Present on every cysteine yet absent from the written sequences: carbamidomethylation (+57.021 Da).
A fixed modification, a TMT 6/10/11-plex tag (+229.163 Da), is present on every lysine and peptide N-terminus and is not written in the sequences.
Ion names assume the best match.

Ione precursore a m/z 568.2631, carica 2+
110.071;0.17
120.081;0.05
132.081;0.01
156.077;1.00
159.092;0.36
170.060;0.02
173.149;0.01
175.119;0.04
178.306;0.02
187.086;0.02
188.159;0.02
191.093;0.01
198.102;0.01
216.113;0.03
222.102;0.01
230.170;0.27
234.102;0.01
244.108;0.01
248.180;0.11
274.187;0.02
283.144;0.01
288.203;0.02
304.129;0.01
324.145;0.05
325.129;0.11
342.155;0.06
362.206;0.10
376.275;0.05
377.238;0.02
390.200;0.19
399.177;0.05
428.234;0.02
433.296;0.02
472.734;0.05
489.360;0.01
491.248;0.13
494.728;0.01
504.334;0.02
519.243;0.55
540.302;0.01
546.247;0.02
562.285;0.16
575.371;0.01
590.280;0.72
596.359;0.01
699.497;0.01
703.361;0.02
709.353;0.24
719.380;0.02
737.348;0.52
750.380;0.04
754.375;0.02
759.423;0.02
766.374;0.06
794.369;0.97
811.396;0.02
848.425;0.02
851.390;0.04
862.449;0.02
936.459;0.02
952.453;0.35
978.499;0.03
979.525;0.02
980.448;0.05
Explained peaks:
156.077  y1
794.369  b5
590.280  b3
519.243  b2
737.348  b4
159.092  imm(W)
952.453  a6
230.170  intact tag
709.353  a4
390.200  b1
110.071  imm(H)
562.285  a3
491.248  a2
362.206  a1
342.155  y2
766.374  a5
324.145  y2-H2O
980.448  b6
399.177  y3
120.081  imm(F)
216.113  GW-CO internal
546.247  y4
244.108  GW internal
ID: CEAFGWH 99%
PTMs: only the fixed ones | Formula: C49[13C]4H71N12[15N]O13S | Calculated monoisotopic mass: 1134.5120 Da | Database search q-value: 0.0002 | Species: Mus musculus | Precursor neutral mass: 1134.512 Da | Cleavage: one end was not made by the enzyme

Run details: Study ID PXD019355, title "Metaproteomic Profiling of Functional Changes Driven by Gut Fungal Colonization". Biological source: Mus musculus. Conditions of this sample: material: jejunal tissue. The protease here was trypsin. The fragmentation method was HCD, and the measurements were made on Orbitrap Fusion Lumos.